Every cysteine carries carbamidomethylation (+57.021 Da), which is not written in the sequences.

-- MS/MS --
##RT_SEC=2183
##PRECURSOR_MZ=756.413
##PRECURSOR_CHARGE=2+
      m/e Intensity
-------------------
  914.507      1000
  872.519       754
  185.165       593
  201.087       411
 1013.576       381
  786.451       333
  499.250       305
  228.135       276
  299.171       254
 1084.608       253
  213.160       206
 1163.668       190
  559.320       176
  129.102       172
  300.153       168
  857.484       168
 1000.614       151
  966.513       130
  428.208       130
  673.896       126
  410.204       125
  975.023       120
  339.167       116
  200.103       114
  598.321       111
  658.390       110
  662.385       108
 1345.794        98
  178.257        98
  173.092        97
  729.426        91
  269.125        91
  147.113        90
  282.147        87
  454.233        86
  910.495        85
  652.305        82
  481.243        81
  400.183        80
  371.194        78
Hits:
1. AEVQAVGAGAVNQAVK 99%
PTMs: none; Intensity explained: 61%; Bonds covered: 11 of 15; Source protein: Stage V sporulation protein S (Moth_0952, Q2RJX1); Position in protein: 29-44; Taxon: Moorella thermoacetica; Measured neutral mass: 1510.811 Da
Fragment annotation: y1-H2O (129.102) | y1 (147.113) | a2 (173.092) | QA internal (200.103) | b2 (201.087) | VQ internal (228.135) | b3-H2O (282.147) | VQA internal (299.171) | b3 (300.153) | b4-H2O (410.204) | b4 (428.208) | b5-H2O (481.243) | b5 (499.250) | y5 (559.320) | b6 (598.321) | y6 (658.390) | y7 (729.426) | y8 (786.451) | y9 (857.484) | y10 (914.507) | y11 (1013.576) | y12 (1084.608)

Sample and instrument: This sample is of Moorella thermoacetica ATCC 39073 origin. Conditions of this sample: strain: ATCC 39073. The peptides result from digestion with trypsin. Peptides were fragmented with HCD and the spectra were recorded on Orbitrap Fusion Lumos.